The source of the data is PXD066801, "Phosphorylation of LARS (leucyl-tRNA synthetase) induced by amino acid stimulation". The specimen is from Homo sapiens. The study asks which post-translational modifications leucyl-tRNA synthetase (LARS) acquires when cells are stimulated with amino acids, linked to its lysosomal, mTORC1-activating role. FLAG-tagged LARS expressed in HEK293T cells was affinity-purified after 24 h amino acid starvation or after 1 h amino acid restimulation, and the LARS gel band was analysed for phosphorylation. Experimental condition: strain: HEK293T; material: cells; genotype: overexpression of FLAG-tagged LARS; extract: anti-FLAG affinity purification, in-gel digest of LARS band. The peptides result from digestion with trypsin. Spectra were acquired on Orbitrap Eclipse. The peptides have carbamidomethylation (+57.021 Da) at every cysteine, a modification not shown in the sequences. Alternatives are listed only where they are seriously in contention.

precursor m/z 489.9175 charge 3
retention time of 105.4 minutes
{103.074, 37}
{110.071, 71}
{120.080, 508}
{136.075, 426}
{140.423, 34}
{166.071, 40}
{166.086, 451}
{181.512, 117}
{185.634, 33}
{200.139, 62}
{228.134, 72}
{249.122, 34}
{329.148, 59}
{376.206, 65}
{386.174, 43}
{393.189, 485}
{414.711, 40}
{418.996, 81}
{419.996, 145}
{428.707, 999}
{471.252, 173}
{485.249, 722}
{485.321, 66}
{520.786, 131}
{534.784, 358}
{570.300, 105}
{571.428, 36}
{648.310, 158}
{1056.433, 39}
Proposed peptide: RNDYVHALVAYF
Chance of being right: 0.99
Mods: none | Chemical formula: C69H98N18O18 | Monoisotopic mass: 1466.7306 Da | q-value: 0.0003 | Protein match: Protein arginine N-methyltransferase 1 (PRMT1, Q99873) | Position in protein: 277-288 | Observed mass: 1466.731 Da | Cleavage: one end was not made by the enzyme | Order not shown by the fragments: R1-D3, Y4-V5
Fragment assignments:
imm(H): 110.071
imm(F): 120.080
imm(Y): 136.075
y1: 166.086
y2: 329.148
b3: 386.174
b6(2+): 393.189
b7(2+): 428.707
b8(2+): 485.249
b9(2+): 534.784
b10(2+): 570.300
b5: 648.310